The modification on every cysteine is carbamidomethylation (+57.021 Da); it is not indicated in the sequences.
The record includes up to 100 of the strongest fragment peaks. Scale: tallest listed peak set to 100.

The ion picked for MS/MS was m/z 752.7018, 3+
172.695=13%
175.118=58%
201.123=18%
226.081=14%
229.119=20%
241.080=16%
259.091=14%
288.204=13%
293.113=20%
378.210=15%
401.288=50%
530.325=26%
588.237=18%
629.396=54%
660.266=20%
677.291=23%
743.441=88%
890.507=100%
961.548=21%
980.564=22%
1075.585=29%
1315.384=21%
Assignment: QNAYEAFVEENAFNVEILR
Probability: 99%
Molecular formula: C101H150N26O33 | Calculated monoisotopic mass: 2255.0859 Da | Error: -1.0 ppm | Share of listed intensity explained: 90% | Bond coverage: 10 of 18 | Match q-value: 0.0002 | Protein: Desmocollin-3 (DSC3, Q14574) | Position in protein: 357-375 | Taxon: Homo sapiens | Precursor neutral mass: 2255.084 Da | Order taken from the database: Q1-A6, F7-E10
Annotation: 175.118 y1; 201.123 int. VE-CO; 226.081 b2-NH3; 229.119 int. VE; 241.080 int. EE-H2O; 259.091 int. EE; 288.204 y2; 293.113 int. YE; 401.288 y3; 530.325 y4; 588.237 b5-H2O; 629.396 y5; 660.266 b6-NH3; 677.291 b6; 743.441 y6; 890.507 y7; 961.548 y8; 1075.585 y9

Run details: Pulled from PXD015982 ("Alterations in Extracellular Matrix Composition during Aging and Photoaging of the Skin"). Sample: Homo sapiens. Sample details: material: skin, hip. The enzyme used for digestion was trypsin. Analysis was carried out on LTQ Orbitrap Velos.